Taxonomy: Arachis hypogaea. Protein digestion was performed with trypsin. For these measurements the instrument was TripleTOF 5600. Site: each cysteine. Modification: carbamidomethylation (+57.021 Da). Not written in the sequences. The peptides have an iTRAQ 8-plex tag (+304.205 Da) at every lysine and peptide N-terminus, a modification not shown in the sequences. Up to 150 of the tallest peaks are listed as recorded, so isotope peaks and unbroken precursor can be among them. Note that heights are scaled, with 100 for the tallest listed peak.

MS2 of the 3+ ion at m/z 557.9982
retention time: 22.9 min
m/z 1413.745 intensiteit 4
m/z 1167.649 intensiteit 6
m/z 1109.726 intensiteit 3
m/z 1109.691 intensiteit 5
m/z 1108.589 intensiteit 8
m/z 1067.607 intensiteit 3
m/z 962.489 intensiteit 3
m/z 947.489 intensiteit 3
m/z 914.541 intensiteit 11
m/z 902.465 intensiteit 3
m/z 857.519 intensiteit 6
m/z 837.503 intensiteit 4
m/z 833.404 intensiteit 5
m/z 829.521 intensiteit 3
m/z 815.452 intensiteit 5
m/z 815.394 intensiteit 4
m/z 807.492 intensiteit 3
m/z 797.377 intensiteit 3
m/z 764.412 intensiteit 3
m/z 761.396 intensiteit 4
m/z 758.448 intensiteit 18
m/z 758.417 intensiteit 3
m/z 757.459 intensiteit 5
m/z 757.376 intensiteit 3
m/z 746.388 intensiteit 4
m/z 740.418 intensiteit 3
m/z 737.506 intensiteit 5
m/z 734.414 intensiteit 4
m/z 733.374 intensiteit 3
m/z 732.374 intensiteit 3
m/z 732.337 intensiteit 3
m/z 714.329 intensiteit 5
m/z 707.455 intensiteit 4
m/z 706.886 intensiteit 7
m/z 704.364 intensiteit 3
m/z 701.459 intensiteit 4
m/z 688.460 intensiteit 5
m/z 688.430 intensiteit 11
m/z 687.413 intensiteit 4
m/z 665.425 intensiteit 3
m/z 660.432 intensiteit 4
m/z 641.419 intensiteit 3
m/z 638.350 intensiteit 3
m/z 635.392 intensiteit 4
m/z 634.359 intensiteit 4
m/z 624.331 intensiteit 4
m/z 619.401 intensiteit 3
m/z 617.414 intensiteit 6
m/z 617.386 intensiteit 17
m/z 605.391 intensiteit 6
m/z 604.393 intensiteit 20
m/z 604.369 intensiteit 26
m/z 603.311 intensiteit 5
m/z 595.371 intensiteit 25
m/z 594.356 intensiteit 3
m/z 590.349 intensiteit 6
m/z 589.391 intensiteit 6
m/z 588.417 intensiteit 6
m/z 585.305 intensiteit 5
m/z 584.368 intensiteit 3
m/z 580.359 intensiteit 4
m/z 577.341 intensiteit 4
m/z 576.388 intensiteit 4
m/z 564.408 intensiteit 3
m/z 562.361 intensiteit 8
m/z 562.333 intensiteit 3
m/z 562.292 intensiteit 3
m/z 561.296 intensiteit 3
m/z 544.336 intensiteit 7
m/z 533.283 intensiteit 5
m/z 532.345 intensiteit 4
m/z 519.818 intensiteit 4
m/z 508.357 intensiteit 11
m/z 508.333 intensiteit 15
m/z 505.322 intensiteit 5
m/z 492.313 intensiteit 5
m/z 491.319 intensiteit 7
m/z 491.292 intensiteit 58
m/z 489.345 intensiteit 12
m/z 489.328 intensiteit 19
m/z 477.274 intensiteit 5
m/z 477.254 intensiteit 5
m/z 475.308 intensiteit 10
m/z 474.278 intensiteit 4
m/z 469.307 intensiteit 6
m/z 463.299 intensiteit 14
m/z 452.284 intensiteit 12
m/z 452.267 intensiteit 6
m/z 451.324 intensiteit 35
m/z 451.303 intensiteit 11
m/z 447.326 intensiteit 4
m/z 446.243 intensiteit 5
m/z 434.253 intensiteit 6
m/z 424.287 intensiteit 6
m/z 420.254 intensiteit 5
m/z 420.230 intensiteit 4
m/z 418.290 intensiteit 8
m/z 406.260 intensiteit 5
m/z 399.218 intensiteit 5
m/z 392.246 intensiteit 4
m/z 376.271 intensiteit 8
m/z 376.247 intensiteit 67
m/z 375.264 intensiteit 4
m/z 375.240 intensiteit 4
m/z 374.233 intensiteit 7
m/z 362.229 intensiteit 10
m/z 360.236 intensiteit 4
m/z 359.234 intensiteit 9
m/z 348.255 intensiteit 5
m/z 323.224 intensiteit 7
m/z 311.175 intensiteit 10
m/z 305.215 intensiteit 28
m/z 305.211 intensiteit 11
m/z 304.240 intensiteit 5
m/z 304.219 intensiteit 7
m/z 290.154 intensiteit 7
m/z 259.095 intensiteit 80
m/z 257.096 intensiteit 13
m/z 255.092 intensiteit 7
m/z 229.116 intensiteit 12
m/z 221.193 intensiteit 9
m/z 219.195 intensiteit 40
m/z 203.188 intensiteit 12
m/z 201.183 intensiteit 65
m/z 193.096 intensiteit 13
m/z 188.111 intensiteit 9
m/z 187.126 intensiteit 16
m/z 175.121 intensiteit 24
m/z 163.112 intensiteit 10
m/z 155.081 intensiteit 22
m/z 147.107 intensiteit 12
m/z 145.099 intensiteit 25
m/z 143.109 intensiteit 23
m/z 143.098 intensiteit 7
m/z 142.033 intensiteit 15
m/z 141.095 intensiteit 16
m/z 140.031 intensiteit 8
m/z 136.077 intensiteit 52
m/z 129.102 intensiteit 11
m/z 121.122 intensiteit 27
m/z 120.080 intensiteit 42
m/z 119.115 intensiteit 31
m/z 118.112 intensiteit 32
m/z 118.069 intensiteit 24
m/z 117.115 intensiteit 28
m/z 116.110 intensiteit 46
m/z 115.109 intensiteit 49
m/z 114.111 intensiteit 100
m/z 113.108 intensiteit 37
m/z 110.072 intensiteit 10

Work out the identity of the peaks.
113.108 = tag reporter; 114.111 = tag reporter; 115.109 = tag reporter; 116.110 = tag reporter; 117.115 = tag reporter; 118.112 = tag reporter; 119.115 = tag reporter; 121.122 = tag reporter; 136.077 = immonium Y; 305.211 = tag ion; 399.218 = y5-H2O++; 451.324 = y1+; 463.299 = a1+; 477.274 = y7-H2O++; 491.292 = b1+; 491.319 = y2-NH3+; 508.333 = y2+; 576.388 = a2+; 595.371 = y3+; 604.369 = b2+; 740.418 = y4-H2O+; 758.448 = b4+; 815.452 = y5+; 829.521 = a5+; 857.519 = b5+; 914.541 = b6+

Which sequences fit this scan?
{"WIPGVGYSGK": "confident"}

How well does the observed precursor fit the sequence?
Theoretical m/z = 557.9941, thus error = +7.3 ppm.

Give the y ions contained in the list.
y1, y2, y3 and y5.